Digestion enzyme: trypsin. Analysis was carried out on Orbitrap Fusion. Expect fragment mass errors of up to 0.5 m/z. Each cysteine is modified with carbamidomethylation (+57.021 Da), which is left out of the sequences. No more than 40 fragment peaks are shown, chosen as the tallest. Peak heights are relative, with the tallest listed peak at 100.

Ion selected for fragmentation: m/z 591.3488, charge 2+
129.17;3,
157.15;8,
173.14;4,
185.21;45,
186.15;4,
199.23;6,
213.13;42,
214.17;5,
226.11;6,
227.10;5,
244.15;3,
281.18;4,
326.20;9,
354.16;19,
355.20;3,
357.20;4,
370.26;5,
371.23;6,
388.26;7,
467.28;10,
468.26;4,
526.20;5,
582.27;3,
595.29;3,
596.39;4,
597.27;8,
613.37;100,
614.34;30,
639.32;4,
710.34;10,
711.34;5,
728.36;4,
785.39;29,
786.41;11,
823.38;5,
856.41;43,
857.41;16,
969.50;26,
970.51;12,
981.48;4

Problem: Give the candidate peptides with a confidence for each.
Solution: VLLAGDPQQIK
Match confidence: secure, 99%

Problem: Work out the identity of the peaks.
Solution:
| m/z | ion |
|---|---|
| 129.17 | y1-H2O |
| 185.21 | a2 |
| 213.13 | b2 |
| 326.20 | b3 |
| 370.26 | y3-H2O |
| 371.23 | y3-NH3 |
| 388.26 | y3 |
| 582.27 | parent-H2O++ |
| 595.29 | y5-H2O |
| 596.39 | y5-NH3 |
| 613.37 | y5 |
| 614.34 | y5 13C |
| 710.34 | y6-H2O |
| 728.36 | y6 |
| 785.39 | y7 |
| 786.41 | y7 13C |
| 856.41 | y8 |
| 857.41 | y8 13C |
| 969.50 | y9 |
| 970.51 | y9 13C |

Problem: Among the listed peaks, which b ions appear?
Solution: b2 and b3.

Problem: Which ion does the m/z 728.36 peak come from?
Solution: The signal at m/z 728.36 corresponds to y6, namely the last 6 residues (DPQQIK), charge 1+.

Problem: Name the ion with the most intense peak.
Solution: Peak at m/z 613.37, assigned y5: the last 5 residues (PQQIK), charge 1+.

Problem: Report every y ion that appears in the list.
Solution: y3, y5, y6, y7, y8 and y9.